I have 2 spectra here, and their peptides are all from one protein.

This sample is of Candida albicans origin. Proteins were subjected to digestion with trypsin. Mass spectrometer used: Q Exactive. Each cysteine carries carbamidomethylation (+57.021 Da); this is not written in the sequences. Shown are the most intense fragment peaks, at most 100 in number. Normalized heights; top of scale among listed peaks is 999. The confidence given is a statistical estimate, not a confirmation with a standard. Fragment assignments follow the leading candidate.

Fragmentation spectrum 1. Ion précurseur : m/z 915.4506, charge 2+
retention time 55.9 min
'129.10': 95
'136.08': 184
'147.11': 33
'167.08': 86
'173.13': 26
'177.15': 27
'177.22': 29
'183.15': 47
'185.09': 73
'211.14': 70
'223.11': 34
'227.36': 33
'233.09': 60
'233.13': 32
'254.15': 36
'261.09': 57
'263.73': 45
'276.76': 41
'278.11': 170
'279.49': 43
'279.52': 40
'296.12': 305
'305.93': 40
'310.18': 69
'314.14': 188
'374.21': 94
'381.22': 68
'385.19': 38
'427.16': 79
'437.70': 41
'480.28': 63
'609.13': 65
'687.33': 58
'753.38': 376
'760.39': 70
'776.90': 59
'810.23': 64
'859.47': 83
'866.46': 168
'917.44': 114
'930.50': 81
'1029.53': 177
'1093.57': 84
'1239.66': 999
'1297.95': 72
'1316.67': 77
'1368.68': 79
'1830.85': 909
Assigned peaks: 147.11 (y(1)), 310.18 (y(2)), 381.22 (y(3)), 480.28 (y(4)), 753.38 (y(7)), 866.46 (y(8)), 1029.53 (y(9)), 1239.66 (y(11)), 1368.68 (y(12)), 776.90 (y(14)^2), 278.11 (b(2)), 129.10 (y(1)-18), 261.09 (b(2)-17), 167.08 (int PS-18), 183.15 (int PI-28), 185.09 (int PS), 211.14 (int PI), 296.12 (int PSE-18), 314.14 (int PSE), 374.21 (int PIY), 136.08 (immonium Y)
Call: YNPSEPIYIGSEVAYK
How sure: firm

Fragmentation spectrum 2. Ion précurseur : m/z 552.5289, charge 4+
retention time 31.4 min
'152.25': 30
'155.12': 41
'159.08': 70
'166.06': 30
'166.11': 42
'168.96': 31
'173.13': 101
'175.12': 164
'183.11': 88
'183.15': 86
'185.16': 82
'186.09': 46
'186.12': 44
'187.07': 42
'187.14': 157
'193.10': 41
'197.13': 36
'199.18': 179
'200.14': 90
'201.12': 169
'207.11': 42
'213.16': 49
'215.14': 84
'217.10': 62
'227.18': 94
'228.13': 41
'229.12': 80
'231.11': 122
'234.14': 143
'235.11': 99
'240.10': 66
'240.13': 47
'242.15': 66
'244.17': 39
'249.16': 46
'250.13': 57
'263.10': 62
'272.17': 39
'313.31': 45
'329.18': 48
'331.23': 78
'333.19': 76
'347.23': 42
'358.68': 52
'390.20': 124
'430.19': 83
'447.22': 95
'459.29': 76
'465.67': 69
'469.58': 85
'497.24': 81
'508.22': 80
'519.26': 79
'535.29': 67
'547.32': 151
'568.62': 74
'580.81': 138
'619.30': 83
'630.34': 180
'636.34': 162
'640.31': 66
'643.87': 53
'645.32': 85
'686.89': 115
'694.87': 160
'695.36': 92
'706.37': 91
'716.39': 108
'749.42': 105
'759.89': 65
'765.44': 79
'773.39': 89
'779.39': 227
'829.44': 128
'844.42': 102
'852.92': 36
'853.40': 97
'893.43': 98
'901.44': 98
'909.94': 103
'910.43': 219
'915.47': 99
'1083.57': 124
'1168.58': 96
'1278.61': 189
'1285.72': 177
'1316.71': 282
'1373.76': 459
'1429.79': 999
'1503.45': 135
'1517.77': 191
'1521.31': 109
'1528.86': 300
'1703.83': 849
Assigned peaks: 175.12 (y(1)), 331.23 (y(2)), 166.11 (y(2)^2), 580.81 (y(9)^2), 630.34 (y(10)^2), 694.87 (y(11)^2), 1517.77 (y(12)), 1703.83 (y(14)), 568.62 (y(14)^3), 909.94 (y(15)^2), 645.32 (b(11)^2), 901.44 (y(7)-17), 186.12 (b(3)-18^2)
Call: LKFDGEEEVNKETEVERR
How sure: firm
Likely co-fragmented peptide: KVLGEEGKDIQIISK, 3+, precursor 552.99. Ions: 234.14 (y(2)), 347.23 (y(3)), 1316.71 (y(12)), 1429.79 (y(13)), 1528.86 (y(14))

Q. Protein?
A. SGF29 C-terminal domain-containing protein (CAALFM_C700450CA, A0A1D8PQK3).

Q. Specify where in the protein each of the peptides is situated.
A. YNPSEPIYIGSEVAYK (132-147), LKFDGEEEVNKETEVERR (240-257).

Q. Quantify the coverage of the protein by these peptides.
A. 34 of 265 residues covered (13%).